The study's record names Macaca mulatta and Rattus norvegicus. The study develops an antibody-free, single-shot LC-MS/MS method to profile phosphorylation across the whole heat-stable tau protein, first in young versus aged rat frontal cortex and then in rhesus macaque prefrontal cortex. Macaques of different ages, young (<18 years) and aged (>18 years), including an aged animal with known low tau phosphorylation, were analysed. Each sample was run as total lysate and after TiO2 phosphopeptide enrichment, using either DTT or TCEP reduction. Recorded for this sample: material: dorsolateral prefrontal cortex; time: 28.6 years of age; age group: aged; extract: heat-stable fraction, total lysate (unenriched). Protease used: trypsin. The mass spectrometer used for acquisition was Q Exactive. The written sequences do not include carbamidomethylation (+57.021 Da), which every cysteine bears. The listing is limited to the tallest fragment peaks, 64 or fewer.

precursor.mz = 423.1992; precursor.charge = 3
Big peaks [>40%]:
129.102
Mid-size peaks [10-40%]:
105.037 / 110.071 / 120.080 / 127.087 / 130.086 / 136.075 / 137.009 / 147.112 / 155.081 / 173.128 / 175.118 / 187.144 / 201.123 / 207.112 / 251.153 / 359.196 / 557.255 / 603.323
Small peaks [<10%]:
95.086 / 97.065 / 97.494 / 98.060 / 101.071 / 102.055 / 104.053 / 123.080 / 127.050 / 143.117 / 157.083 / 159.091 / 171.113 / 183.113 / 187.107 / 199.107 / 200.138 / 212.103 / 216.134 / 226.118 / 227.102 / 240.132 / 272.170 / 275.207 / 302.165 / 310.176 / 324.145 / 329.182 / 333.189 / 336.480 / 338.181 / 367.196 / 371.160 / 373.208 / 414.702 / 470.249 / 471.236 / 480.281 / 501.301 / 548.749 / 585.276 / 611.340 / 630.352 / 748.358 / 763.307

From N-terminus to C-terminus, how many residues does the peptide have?
It has 12 residues.

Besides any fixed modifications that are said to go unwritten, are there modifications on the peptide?
No.

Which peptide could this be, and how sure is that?
GPGDGGNKDHWK (confidence 99%)

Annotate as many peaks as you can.
y1 +K = 147.112; y2 +W = 333.189; y3 +H = 470.249; y4 +D = 585.276; y8^2+ = 471.236; y10^2+ +GD = 557.255; b2 +GP = 155.081; b3 +G = 212.103; y1-18 = 129.102; y1-17 = 130.086; a2 = 127.087; imm(H) = 110.071; imm(W) = 159.091

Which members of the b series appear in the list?
b2 and b3.

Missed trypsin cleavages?
1, on the C-terminal side of K8.

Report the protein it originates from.
Eukaryotic translation initiation factor 4B (EIF4B, I0FPS4, Macaca mulatta), residues 547 to 558; number of other genes with the same peptide: 1.

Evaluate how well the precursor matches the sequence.
By calculation the m/z is 423.1987, which means an error of +1.3 ppm.